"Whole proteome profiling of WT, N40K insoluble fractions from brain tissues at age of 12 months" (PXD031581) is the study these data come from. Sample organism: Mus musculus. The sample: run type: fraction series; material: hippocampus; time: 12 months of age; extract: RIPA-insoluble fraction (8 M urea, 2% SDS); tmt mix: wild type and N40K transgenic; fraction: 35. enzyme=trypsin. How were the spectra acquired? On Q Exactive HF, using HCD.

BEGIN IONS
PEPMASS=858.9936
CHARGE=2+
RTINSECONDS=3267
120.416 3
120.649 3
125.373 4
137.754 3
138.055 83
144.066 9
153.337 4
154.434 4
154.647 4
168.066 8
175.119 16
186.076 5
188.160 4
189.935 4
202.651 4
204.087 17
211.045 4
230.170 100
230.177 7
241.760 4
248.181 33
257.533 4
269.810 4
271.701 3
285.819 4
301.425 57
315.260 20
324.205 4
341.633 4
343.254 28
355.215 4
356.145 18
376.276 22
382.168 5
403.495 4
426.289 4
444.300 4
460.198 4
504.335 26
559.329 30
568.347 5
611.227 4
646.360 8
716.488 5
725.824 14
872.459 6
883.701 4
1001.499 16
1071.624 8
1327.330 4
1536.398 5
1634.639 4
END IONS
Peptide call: [TMT6plex]-ITDSPEEIVQK[TMT6plex]
Probability correct: 0.99
Modifications: a TMT 6/10/11-plex tag on the N-terminus and a TMT 6/10/11-plex tag on K11; Chemical formula: C70[13C]8H131N15[15N]2O25; Error: +0.9 ppm; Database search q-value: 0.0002; Protein: Tryptophan--tRNA ligase, mitochondrial (Wars2, Q9CYK1); Location: 240-250; Precursor neutral mass: 1715.973 Da; Order not shown by the fragments: P5-E6, I8-V9
Fragment ions:
| m/z | ion |
|---|---|
| 230.170 | cleaved tag |
| 315.260 | a1 |
| 343.254 | b1 |
| 356.145 | PEE internal |
| 376.276 | y1 |
| 426.289 | b2-H2O |
| 444.300 | b2 |
| 504.335 | y2 |
| 559.329 | b3 |
| 646.360 | b4 |
| 716.488 | y4 |
| 872.459 | b6 |
| 1001.499 | b7 |
| 1071.624 | y7 |